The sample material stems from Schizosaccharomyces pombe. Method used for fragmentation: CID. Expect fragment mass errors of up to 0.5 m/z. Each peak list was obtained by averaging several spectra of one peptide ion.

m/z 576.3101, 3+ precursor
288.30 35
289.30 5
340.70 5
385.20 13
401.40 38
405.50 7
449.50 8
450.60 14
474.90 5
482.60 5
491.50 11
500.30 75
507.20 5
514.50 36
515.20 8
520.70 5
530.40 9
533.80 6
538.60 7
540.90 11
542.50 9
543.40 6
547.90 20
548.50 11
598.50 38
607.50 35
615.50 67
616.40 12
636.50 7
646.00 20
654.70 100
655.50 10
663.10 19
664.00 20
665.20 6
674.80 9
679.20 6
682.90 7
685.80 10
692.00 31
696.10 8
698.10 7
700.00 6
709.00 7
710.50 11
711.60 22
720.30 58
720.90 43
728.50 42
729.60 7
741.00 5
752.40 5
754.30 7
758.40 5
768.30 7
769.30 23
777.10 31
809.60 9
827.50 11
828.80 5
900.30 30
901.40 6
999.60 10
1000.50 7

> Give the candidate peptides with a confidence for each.
HDSETQAMVLTLLLR
Assignment confidence: 99%

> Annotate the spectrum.
- b9^2, 500.30
- y5, 615.50
- b13^2, 720.30
- y6, 728.50
- b11-18^2 or y5-17, 598.50
- y3, 401.40
- y4, 514.50
- y2, 288.30
- b11^2, 607.50
- b14^2, 777.10
- b8, 900.30
- b7, 769.30
- b13-18^2 or y6-17, 711.60
- b10-18^2, 547.90
- b12^2, 664.00
- b8^2, 450.60
- b7^2, 385.20
- y5 M+1, 616.40
- y7, 827.50
- y6-18, 710.50
- b9-18^2, 491.50
- b9, 999.60
- y7-18, 809.60
- y6 M+1, 729.60
- b9 M+1, 1000.50
- b8 M+1, 901.40